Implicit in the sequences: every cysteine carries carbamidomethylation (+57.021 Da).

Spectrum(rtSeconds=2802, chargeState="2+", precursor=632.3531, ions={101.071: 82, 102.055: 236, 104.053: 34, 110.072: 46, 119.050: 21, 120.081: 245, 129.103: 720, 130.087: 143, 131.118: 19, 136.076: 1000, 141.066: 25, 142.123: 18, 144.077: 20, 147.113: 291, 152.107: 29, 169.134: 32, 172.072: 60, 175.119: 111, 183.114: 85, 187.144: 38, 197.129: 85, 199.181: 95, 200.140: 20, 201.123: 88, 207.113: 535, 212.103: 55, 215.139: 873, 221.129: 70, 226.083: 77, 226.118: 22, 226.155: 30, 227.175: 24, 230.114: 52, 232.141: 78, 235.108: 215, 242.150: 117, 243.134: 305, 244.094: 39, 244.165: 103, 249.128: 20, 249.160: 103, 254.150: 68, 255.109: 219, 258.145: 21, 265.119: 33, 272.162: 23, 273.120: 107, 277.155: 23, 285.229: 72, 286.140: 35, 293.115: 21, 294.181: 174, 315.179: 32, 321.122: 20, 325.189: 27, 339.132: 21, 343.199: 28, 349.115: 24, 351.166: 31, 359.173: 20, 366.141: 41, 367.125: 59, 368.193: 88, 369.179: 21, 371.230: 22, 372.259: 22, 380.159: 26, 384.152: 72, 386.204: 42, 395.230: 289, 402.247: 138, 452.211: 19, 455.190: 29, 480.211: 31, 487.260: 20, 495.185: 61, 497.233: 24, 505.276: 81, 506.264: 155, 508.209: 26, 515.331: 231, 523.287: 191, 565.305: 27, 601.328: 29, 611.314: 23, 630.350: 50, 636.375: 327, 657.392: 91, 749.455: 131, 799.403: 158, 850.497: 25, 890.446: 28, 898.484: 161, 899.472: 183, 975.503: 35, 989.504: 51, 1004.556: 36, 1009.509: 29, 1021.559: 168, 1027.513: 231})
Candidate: LENGTIIQTFK (0.99)
Modified residues: none
Calculated monoisotopic mass: 1262.6871 Da
Mass error: +3.6 ppm
Protein: Spermidine/putrescine import ATP-binding protein PotA (potA, A0AAF1DBD2)
Location: 330-340
Fragment matches: y1 at 147.113; y2 at 294.181; y3 at 395.230; y4 at 523.287; y5 at 636.375; y6 at 749.455; y7 at 850.497; y9 at 1021.559; b2 at 243.134; y1-H2O at 129.103; y1-NH3 at 130.087; y2-NH3 at 277.155; y4-H2O at 505.276; y4-NH3 at 506.264; b5-H2O at 497.233; a2 at 215.139; internal-GTI-H2O at 254.150; internal-NGT-H2O at 255.109; internal-GTI at 272.162; internal-NGT at 273.120; internal-IQT-H2O at 325.189; internal-IQT at 343.199; internal-NGTI at 386.204; imm. Q at 101.071; imm. E at 102.055; imm. F at 120.081

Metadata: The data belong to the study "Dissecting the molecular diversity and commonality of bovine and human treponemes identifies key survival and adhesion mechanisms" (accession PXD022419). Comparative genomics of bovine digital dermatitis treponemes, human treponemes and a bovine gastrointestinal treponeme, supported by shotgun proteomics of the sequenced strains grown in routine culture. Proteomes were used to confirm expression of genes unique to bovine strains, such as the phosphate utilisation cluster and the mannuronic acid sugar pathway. Recorded for this sample: material: cell pellet. Proteins were subjected to digestion with trypsin. Spectra were acquired on Q Exactive.